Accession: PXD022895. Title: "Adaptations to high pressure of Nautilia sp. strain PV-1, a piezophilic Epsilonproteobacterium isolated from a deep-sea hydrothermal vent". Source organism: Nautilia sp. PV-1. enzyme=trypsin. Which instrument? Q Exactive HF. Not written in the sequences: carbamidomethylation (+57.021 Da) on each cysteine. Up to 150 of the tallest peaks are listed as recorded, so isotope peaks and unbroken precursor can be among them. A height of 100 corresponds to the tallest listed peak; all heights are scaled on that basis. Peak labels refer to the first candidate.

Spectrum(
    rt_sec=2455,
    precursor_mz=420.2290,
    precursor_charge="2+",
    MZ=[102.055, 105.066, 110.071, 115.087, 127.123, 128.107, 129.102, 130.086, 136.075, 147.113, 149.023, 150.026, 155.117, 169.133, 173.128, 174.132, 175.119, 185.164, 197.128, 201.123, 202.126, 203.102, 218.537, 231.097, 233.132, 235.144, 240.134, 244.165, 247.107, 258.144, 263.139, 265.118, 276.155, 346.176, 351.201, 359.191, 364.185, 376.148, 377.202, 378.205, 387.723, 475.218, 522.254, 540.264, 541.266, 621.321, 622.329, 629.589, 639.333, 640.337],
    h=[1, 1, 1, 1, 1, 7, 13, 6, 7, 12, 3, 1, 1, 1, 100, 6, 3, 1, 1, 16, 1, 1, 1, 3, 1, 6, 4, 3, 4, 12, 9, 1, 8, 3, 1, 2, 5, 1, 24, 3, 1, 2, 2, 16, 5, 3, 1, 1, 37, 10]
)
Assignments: 147.113 = y1 +K | 276.155 = y2 +E | 377.202 = y3 +T | 540.264 = y4 +Y | 639.333 = y5 +V | 201.123 = b2 +SI | 129.102 = y1-H2O | 130.086 = y1-NH3 | 258.144 = y2-H2O | 359.191 = y3-H2O | 522.254 = y4-H2O | 621.321 = y5-H2O | 173.128 = a2 | 203.102 = int TE-CO | 231.097 = int TE | 235.144 = int VY-CO | 247.107 = int YT-H2O | 263.139 = int VY | 265.118 = int YT | 346.176 = int VYT-H2O | 364.185 = int VYT | 102.055 = E immonium | 136.075 = Y immonium | 174.132 = a2 isotope | 202.126 = b2 isotope | 378.205 = y3 isotope | 541.266 = y4 isotope | 622.329 = y5-H2O isotope | 640.337 = y5 isotope
Call: SIVYTEK (99%)
Mods: none; Precursor mass error: -0.2 ppm; Explained intensity: 90%; Cleavages seen: 5 of 6; Observed mass: 838.443 Da; Residues whose order the peaks leave open: S1-I2